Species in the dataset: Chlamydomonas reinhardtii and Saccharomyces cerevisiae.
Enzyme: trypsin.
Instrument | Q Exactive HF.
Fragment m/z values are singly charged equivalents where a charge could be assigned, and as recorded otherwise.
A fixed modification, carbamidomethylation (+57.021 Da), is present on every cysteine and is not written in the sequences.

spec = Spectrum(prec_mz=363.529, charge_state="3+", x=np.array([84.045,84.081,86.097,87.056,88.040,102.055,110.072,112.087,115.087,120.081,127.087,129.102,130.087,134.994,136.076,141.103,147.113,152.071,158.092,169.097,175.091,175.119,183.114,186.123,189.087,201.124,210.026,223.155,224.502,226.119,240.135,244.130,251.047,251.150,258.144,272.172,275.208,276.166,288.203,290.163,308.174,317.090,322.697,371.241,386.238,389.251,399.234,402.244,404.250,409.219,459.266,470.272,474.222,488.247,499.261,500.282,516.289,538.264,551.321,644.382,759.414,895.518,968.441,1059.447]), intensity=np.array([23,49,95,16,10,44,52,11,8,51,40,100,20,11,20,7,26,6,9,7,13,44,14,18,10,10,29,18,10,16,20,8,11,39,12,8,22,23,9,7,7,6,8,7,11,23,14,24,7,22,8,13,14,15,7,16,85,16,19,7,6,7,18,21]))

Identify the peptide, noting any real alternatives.
LDTDKNGGLR
Confidence: 98%
Other candidates: none

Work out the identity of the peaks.
86.097 immonium L/I; 516.289 y5+; 84.081 immonium K-NH3; 175.119 y1+; 402.244 y4+; 87.056 immonium N; 488.247 y9++; 112.087 immonium R-NH3; 88.040 immonium D; 201.124 a2+; 288.203 y2+; 158.092 y1-NH3+; 322.697 y6++; 644.382 y6+; 499.261 y5-NH3+; 759.414 y7+
Likely also present: HLTGEFEKK (3+, m/z 363.53): 147.113 y1+; 251.150 b2+; 275.208 y2+; 404.250 y3+; 409.219 b4+; 538.264 b5+; 551.321 y4+